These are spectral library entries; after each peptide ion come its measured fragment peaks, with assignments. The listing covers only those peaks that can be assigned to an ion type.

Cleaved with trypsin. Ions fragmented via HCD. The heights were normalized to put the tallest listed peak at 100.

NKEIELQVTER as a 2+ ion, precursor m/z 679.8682
175.119,"49" = y1
214.156,"24" = int(LQ-CO)
226.119,"37" = b2-NH3
242.152,"11" = int(LQ)
243.147,"31" = b2
354.177,"18" = b3-H2O
355.163,"12" = b3-NH3
372.188,"37" = b3
405.208,"9" = y3
622.845,"11" = y10 2+
632.338,"21" = y5
671.360,"14" = parent-NH3 2+
745.421,"38" = y6
874.464,"70" = y7
987.550,"91" = y8
1116.594,"100" = y9
Chance of being right: 0.99

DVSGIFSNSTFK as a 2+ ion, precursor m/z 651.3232
120.081,"33" = F immonium
129.103,"20" = y1-H2O
130.087,"10" = y1-NH3
143.118,"5" = int(GI-CO)
147.113,"15" = y1
171.113,"4" = int(GI)
187.108,"100" = a2
215.103,"33" = b2
249.125,"4" = int(TF)
258.146,"7" = int(SGI)
294.182,"8" = y2
302.137,"4" = b3
341.146,"15" = b4-H2O
359.158,"9" = b4
395.231,"5" = y3
482.264,"7" = y4
596.306,"6" = y5
683.337,"22" = y6
812.405,"4" = y7-H2O
830.407,"54" = y7
943.496,"5" = y8
1000.512,"15" = y9
1087.544,"27" = y10
Chance of being right: 0.99

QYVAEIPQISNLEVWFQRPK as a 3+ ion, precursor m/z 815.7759
120.081,"24" = F immonium
129.103,"31" = y1-H2O
136.076,"29" = Y immonium
159.092,"26" = W immonium
171.113,"24" = int(VA)
201.088,"45" = int(AE)
226.119,"100" = int(PQ)
244.166,"29" = y2
264.135,"66" = a2
274.120,"23" = b2-H2O
292.130,"34" = b2
300.156,"35" = int(VAE)
339.204,"36" = int(IPQ)
373.187,"13" = b3-H2O
374.172,"55" = b3-NH3
391.199,"24" = b3
445.210,"30" = b4-NH3
528.328,"15" = y4
573.268,"33" = b5-H2O
675.397,"34" = y5
686.354,"44" = b6-H2O
861.477,"63" = y6
862.962,"19" = y14-NH3 2+
871.477,"80" = y14 2+
911.468,"19" = b8-H2O
960.546,"41" = y7
1089.587,"47" = y8
1202.672,"18" = y9
1316.714,"21" = y10
1386.719,"13" = y11-NH3
1403.748,"59" = y11
1516.832,"30" = y12
1741.955,"28" = y14
Chance of being right: 0.90